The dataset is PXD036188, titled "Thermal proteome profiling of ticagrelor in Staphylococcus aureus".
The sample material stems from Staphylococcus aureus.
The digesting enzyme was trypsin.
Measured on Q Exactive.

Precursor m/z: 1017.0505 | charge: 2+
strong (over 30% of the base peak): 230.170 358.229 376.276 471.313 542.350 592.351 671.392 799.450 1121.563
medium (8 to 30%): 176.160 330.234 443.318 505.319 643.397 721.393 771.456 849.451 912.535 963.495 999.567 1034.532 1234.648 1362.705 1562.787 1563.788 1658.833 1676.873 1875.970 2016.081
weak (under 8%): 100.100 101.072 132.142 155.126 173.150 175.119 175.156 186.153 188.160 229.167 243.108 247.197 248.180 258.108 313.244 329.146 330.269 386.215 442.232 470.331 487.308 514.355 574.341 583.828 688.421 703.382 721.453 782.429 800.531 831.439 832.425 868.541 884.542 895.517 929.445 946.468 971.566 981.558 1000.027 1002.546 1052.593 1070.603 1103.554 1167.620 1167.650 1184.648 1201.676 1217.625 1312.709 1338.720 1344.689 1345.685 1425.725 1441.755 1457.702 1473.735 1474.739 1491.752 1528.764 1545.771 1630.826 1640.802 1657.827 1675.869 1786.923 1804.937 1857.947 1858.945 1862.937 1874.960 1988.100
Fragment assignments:
101.072	immonium Q
230.170	whole tag
243.108	int. NQ
258.108	int. EQ
329.146	int. AEQ
330.234	a1
358.229	b1
376.276	y1
442.232	int. IAEQ
443.318	a2
471.313	b2
487.308	y2-H2O
505.319	y2
514.355	a3
542.350	b3
574.341	y3-H2O
592.351	y3
643.397	a4
671.392	b4
703.382	y4-H2O
721.393	y4
771.456	a5
782.429	b5-NH3
799.450	b5
831.439	y5-H2O
832.425	y5-NH3
849.451	y5
884.542	a6
895.517	b6-NH3
912.535	b6
946.468	y6-NH3
963.495	y6
971.566	a7
981.558	b7-H2O
999.567	b7
1034.532	y7
1052.593	b8-H2O
1070.603	b8
1103.554	y8-H2O
1121.563	y8
1167.620	b9-NH3
1184.648	b9
1217.625	y9-NH3
1234.648	y9
1312.709	b10
1344.689	y10-H2O
1345.685	y10-NH3
1362.705	y10
1441.755	b11
1473.735	y11-H2O
1491.752	y11
1545.771	y12-NH3
1562.787	y12
1640.802	b13-NH3
1657.827	b13
1658.833	y13-NH3
1675.869	y13
Proposed peptides:
  [+229.1629]-QIAEQISANQESEK[+229.1629]	99%
PTMs: a TMT 6/10/11-plex tag on the N-terminus and a TMT 6/10/11-plex tag on K14
Precursor error: +1.1 ppm
Observed mass: 2032.086 Da
Order not shown by the fragments: none